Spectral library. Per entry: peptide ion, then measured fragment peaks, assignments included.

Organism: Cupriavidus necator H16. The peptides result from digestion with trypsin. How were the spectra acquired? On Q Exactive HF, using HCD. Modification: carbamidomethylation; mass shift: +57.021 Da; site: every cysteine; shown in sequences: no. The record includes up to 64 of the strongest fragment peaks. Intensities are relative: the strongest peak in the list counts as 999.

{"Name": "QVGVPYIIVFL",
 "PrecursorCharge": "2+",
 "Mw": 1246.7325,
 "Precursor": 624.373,
 "ions": [[87.045, 127], [87.100, 52], [89.060, 314], [102.068, 143], [118.086, 16], [120.066, 24], [120.081, 999, "immonium F"], [124.081, 78], [129.102, 66], [131.070, 23], [132.102, 70, "y1"], [133.086, 271], [136.076, 34, "immonium Y"], [146.094, 28], [155.099, 15], [177.112, 97], [183.113, 31], [185.165, 31, "internal IV-28"], [200.140, 47, "a2"], [213.160, 47, "internal IV"], [219.150, 147, "internal VF-28"], [227.176, 29, "internal II"], [228.135, 65, "b2"], [233.128, 46, "internal PY-28"], [233.165, 34], [247.144, 120, "internal VF"], [261.124, 136, "internal PY"], [279.171, 573, "y2"], [285.156, 38, "b3"], [339.202, 86], [356.229, 27, "a4"], [366.214, 65, "b4-18"], [367.197, 42, "b4-17"], [374.208, 244, "internal PYI"], [379.216, 68], [384.224, 128, "b4"], [410.203, 35], [435.757, 50], [452.285, 26], [459.297, 35], [487.292, 170, "internal PYII"], [497.309, 34], [502.266, 32], [530.297, 36], [586.361, 76, "internal PYIIV"], [601.333, 24], [615.351, 30], [626.329, 31, "b6-18"], [627.318, 30, "b6-17"], [643.381, 36], [644.338, 122, "b6"], [658.355, 33], [714.418, 39], [729.429, 39, "a7"], [739.416, 87, "b7-18"], [740.406, 61], [742.449, 28], [757.424, 389, "b7"], [771.441, 45], [842.515, 26, "a8"], [852.498, 67, "b8-18"], [853.490, 42, "b8-17"], [870.509, 170, "b8"], [969.574, 25, "b9"]]}
Match confidence: 0.99

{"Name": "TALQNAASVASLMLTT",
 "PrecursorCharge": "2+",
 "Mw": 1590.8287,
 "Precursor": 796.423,
 "ions": [[120.066, 206, "y1"], [120.081, 563], [136.076, 246], [145.097, 182, "a2"], [159.076, 350], [159.092, 206], [169.134, 125], [173.092, 526, "b2"], [175.119, 258], [185.092, 319], [187.071, 311], [187.144, 206], [197.129, 147], [201.124, 170], [203.103, 567, "y2-18"], [215.139, 553], [217.137, 194], [221.113, 999, "y2"], [242.150, 368], [243.109, 149], [245.132, 257], [258.109, 164], [267.117, 187], [283.144, 127], [286.176, 260, "b3"], [298.176, 314], [315.130, 136], [316.186, 183, "y3-18"], [331.162, 122], [332.164, 164, "internal SLM"], [334.196, 125, "y3"], [346.179, 162, "internal MLT"], [403.201, 133, "internal ASLM"], [414.235, 156, "b4"], [419.725, 301], [428.730, 230], [440.253, 129], [447.227, 143, "y4-18"], [464.249, 325], [498.759, 846], [507.764, 232], [522.304, 124], [528.279, 130, "b5"], [555.300, 612], [568.321, 256], [571.289, 126], [582.286, 149, "b6-17"], [599.316, 280, "b6"], [670.353, 231, "b7"], [721.402, 348], [739.370, 167, "b8-18"], [757.385, 203, "b8"], [767.409, 149], [838.439, 317, "b9-18"], [856.455, 263, "b9"], [927.488, 188, "b10"], [979.493, 127], [996.511, 925, "b11-18"], [1014.520, 237, "b11"], [1032.532, 239], [1089.572, 127], [1091.581, 147], [1109.597, 222, "b12-18"], [1145.616, 128]]}
Match confidence: 0.99

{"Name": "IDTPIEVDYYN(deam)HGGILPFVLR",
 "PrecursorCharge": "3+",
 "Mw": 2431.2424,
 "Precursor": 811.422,
 "ions": [[171.113, 103, "internal GI"], [175.119, 275, "y1"], [181.097, 93, "internal TP-18"], [183.113, 134], [183.149, 687, "internal PI-28"], [186.087, 126], [187.108, 198, "internal VD-28"], [199.108, 143, "internal TP"], [201.123, 281, "a2"], [211.144, 317, "internal PI"], [215.103, 179, "internal VD"], [217.082, 160, "internal DT"], [229.118, 825, "b2"], [288.203, 100, "y2"], [294.181, 105, "internal TPI-18"], [312.192, 88, "internal TPI"], [319.111, 266], [328.186, 136], [330.165, 192, "b3"], [340.186, 418, "internal PIE"], [439.254, 158, "internal PIEV"], [441.232, 98, "internal TPIE"], [456.269, 149], [554.283, 152, "internal PIEVD"], [554.835, 237, "y10(2+)"], [557.242, 89], [586.368, 145], [612.349, 173, "y11(2+)"], [631.393, 685, "y5"], [693.882, 141, "y12(2+)"], [701.393, 240], [701.702, 248, "y18(3+)"], [718.408, 91], [729.381, 178], [735.385, 108, "y19(3+)"], [744.476, 374, "y6"], [775.412, 253, "y13(2+)"], [819.453, 146], [824.422, 88], [832.925, 325, "y14(2+)"], [857.560, 111, "y7"], [867.377, 124], [882.460, 406, "y15(2+)"], [890.490, 172], [911.531, 830], [914.586, 292, "y8"], [937.976, 221, "y16-18(2+)"], [946.981, 576, "y16(2+)"], [971.604, 999, "y9"], [982.573, 183], [1003.519, 228, "y17(2+)"], [1043.046, 93, "y18-18(2+)"], [1052.050, 477, "y18(2+)"], [1108.663, 312, "y10"], [1113.476, 96], [1118.602, 101], [1132.488, 87], [1189.641, 125], [1223.692, 484, "y11"], [1323.660, 179], [1328.666, 109], [1386.758, 253, "y12"], [1549.807, 122, "y13"], [1664.846, 114, "y14"]]}
Match confidence: 0.99

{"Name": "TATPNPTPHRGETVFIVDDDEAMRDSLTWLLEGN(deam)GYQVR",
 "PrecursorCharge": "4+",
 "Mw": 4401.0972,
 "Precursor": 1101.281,
 "ions": [[402.245, 55, "y3"], [565.310, 51, "y4"], [594.301, 52], [622.330, 503, "y5"], [667.336, 92], [672.329, 51], [680.834, 50, "b13(2+)"], [721.362, 87, "b14-18(2+)"], [723.878, 82], [730.368, 126, "b14(2+)"], [737.357, 202, "y6"], [794.379, 999, "y7"], [794.895, 51, "b15-18(2+)"], [803.902, 252, "b15(2+)"], [851.438, 51, "b16-18(2+)"], [860.444, 204, "b16(2+)"], [905.412, 49, "y8-18"], [909.978, 90, "b17(2+)"], [923.421, 895, "y8"], [926.103, 49], [926.436, 103], [932.108, 69], [988.468, 75], [1017.149, 118], [1023.153, 98, "b28(3+)"], [1036.505, 712, "y9"], [1054.258, 50], [1054.510, 64], [1069.529, 77], [1079.510, 126], [1085.509, 56], [1097.028, 90, "prec-17(4+)"], [1097.282, 88, "prec-17(4+) iso1"], [1098.050, 111], [1117.201, 58], [1120.044, 65, "y19(2+)"], [1149.589, 194, "y10"], [1177.557, 75, "y20(2+)"], [1235.070, 106, "y21(2+)"], [1240.599, 85, "y32(3+)"], [1292.590, 228, "y22(2+)"], [1300.627, 56], [1306.631, 283, "y34(3+)"], [1335.665, 82, "y11"], [1342.120, 270, "y23(2+)"], [1348.635, 62], [1371.330, 67], [1377.003, 377], [1388.657, 81], [1397.657, 58], [1398.159, 110], [1398.661, 218, "y24(2+)"], [1411.018, 89], [1472.199, 112, "y25(2+)"], [1483.704, 100, "b27(2+)"], [1490.697, 77], [1512.718, 62, "y26-18(2+)"], [1525.222, 211, "b28-18(2+)"], [1534.229, 151, "b28(2+)"], [1547.737, 77], [1627.270, 87, "b29(2+)"], [1627.767, 198, "y28-18(2+)"], [1683.805, 83, "b30(2+)"], [1754.833, 79]]}
Match confidence: 0.99

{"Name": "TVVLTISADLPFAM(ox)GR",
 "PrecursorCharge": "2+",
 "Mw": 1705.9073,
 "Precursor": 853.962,
 "ions": [[120.081, 278, "immonium F"], [129.102, 172], [136.076, 274], [143.118, 227], [147.113, 107], [171.113, 267], [173.129, 492, "a2"], [175.119, 244, "y1"], [185.165, 119, "internal VL-28"], [197.129, 113, "internal LT-18"], [199.181, 119], [201.124, 821, "b2"], [213.160, 140, "internal VL"], [215.139, 117, "internal LT"], [227.175, 121], [240.098, 118], [242.150, 284], [258.109, 174], [296.197, 230, "internal VLT-18"], [300.192, 628, "b3"], [314.207, 110, "internal VLT"], [353.182, 187], [359.192, 137], [361.183, 105], [371.192, 126], [397.245, 187], [413.275, 160, "b4"], [425.215, 110], [478.303, 176], [496.313, 441, "b5-18"], [514.323, 136, "b5"], [591.386, 107], [597.261, 138], [609.397, 169, "b6-18"], [630.335, 255, "y6-64"], [694.333, 624, "y6"], [698.310, 408], [743.421, 206, "y7-64"], [797.376, 218], [807.420, 352, "y7"], [858.449, 188, "y8-64"], [922.444, 381, "y8"], [929.485, 215, "y9-64"], [993.483, 345, "y9"], [1016.517, 640, "y10-64"], [1036.503, 151], [1037.511, 325], [1052.507, 126], [1053.510, 127], [1074.485, 247], [1080.515, 999, "y10"], [1129.602, 227, "y11-64"], [1150.595, 245], [1183.544, 104], [1184.546, 190], [1193.600, 322, "y11"], [1220.627, 105], [1221.631, 263], [1230.659, 261], [1294.649, 377, "y12"], [1315.594, 122], [1316.585, 218], [1334.722, 134], [1407.735, 145, "y13"]]}
Match confidence: 0.99

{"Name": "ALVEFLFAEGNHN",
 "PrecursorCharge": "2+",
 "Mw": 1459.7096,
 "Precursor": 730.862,
 "ions": [[110.072, 128, "immonium H"], [120.081, 325, "immonium F"], [129.103, 65], [136.076, 102], [147.113, 54], [157.134, 694, "a2"], [169.134, 55], [173.129, 49], [175.119, 98], [185.129, 999, "b2"], [185.165, 68, "internal LV-28"], [187.145, 82], [201.124, 156, "internal VE-28"], [213.087, 56], [213.160, 79, "internal LV"], [215.140, 59], [229.119, 367, "internal VE"], [233.165, 68, "internal FL-28"], [239.176, 120], [261.160, 75, "internal FL"], [270.121, 295, "y2"], [277.119, 84, "internal EF"], [284.197, 335, "b3"], [314.171, 47], [332.197, 72, "internal LFA"], [338.182, 95], [348.156, 84, "internal FAE"], [372.192, 50, "internal EFL-18"], [376.187, 210, "internal VEF"], [384.163, 92, "y3"], [390.202, 69, "internal EFL"], [413.240, 176, "b4"], [424.157, 67, "y4-17"], [441.184, 312, "y4"], [447.225, 65], [461.240, 106, "internal LFAE"], [489.272, 48, "internal LVEF"], [509.210, 50], [515.288, 68], [532.314, 86, "a5"], [552.217, 109, "y5-18"], [560.309, 141, "b5"], [569.317, 57], [570.227, 220, "y5"], [574.325, 55], [624.236, 76, "y6-17"], [641.264, 484, "y6"], [656.278, 112], [668.384, 54], [737.916, 52], [739.423, 64], [770.316, 47, "y7-18"], [771.306, 148, "y7-17"], [788.333, 791, "y7"], [840.469, 79], [884.393, 91, "y8-17"], [901.417, 376, "y8"], [987.542, 82], [1031.455, 83, "y9-17"], [1048.484, 372, "y9"], [1159.518, 99, "y10-18"], [1160.510, 101, "y10-17"], [1177.529, 325, "y10"], [1276.595, 144, "y11"]]}
Match confidence: 0.99